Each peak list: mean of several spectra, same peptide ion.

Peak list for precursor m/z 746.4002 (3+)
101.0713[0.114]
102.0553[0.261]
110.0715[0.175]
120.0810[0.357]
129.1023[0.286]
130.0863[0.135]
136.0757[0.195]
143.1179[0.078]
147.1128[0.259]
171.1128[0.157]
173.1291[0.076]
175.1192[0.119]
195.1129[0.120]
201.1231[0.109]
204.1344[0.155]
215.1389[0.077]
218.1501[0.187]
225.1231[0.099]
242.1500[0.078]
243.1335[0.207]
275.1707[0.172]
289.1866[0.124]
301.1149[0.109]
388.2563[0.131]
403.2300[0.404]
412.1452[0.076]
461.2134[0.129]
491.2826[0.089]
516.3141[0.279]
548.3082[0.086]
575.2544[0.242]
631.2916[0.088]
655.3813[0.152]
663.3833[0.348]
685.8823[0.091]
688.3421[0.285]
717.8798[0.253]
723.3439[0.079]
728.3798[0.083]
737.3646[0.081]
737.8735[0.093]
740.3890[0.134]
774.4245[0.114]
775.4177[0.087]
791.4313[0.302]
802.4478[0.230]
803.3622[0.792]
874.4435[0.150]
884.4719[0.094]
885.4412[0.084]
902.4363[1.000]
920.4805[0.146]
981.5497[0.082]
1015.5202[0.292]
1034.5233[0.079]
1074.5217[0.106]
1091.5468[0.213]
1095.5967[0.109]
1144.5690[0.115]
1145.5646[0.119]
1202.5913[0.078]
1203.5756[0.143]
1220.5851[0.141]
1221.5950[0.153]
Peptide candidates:
- KLNS[Carbamyl]AVFPGGQGGPLM[Oxidation]HVIAGK - strong
Mods: carbamylation on S4 and oxidation on M16
Theoretical neutral mass: 2236.1787 Da
Matched intensity: 24%
Bonds covered: 7 of 21
Protein match: Serine hydroxymethyltransferase (glyA, P0A825)
Protein's organism: Escherichia coli
Residues whose order the peaks leave open: K1-F7, P8-Q11, P14-V18
Peak annotations: {"147.1128": "y1", "204.1344": "y2", "275.1707": "y3", "388.2563": "y4", "981.5497": "y9", "491.2826": "y9^2+", "1095.5967": "y11", "548.3082": "y11^2+", "717.8798": "y15^2+", "129.1023": "y1-H2O", "130.0863": "y1-NH3", "685.8823": "y15-CH4SO^2+", "740.3890": "precursor-H2O^3+", "242.1500": "int(IAG)", "101.0713": "immonium Q", "110.0715": "immonium H", "120.0810": "immonium F"}

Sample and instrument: The sample was obtained from Escherichia coli. Fragmentation technique: HCD.